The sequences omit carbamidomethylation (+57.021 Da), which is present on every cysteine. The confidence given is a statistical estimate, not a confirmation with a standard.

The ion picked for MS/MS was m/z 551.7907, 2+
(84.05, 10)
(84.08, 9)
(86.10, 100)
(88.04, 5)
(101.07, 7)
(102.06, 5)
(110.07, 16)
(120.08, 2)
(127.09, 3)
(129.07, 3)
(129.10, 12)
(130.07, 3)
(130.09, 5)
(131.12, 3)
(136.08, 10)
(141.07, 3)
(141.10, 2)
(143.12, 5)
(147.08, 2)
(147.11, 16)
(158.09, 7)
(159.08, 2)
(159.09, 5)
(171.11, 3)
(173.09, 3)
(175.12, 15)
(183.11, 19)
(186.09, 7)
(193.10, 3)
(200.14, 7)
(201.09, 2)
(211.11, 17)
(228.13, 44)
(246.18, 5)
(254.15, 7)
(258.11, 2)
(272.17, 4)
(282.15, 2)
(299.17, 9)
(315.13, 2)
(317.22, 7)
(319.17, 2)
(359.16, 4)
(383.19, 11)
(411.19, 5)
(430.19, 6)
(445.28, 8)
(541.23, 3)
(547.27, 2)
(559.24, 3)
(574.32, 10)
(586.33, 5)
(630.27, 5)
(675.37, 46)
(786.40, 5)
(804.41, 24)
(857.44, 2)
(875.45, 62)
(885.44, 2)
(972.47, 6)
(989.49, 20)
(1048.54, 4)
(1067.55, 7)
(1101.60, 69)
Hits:
1) LNAETEQAVK | 50%
2) INAETEQAVK | 50%
I/L variants: identical fragment masses.
Observed mass: 1101.567 Da
Peaks accounted for under the best match:
84.05 → E-H2O immonium
84.08 → K-NH3 immonium
86.10 → L/I immonium
101.07 → Q immonium
102.06 → E immonium
129.10 → y1-H2O
130.09 → y1-NH3
143.12 → int. AV-CO
147.11 → y1
158.09 → int. NA-CO
171.11 → int. AV
173.09 → int. AE-CO
186.09 → int. NA
200.14 → a2
201.09 → int. AE
211.11 → b2-NH3
228.13 → b2
246.18 → y2
258.11 → int. EQ
282.15 → b3-NH3
299.17 → b3
315.13 → int. NAE
317.22 → y3
359.16 → int. TEQ
411.19 → b4-NH3
430.19 → int. TEQA
445.28 → y4
574.32 → y5
675.37 → y6
786.40 → y7-H2O
804.41 → y7
857.44 → y8-H2O
875.45 → y8
972.47 → y9-NH3
989.49 → y9

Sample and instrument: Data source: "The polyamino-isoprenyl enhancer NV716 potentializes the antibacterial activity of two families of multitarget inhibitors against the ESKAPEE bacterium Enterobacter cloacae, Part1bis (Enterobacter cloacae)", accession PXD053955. Sample: Enterobacter cloacae. Sample details: strain: ATCC 23355; material: cell lysate; extract: streptavidin enrichment of click-labelled proteins. Cleaved with trypsin. Instrument: Q Exactive Plus. Fragments with a clear isotope pattern were recalculated as singly charged ions.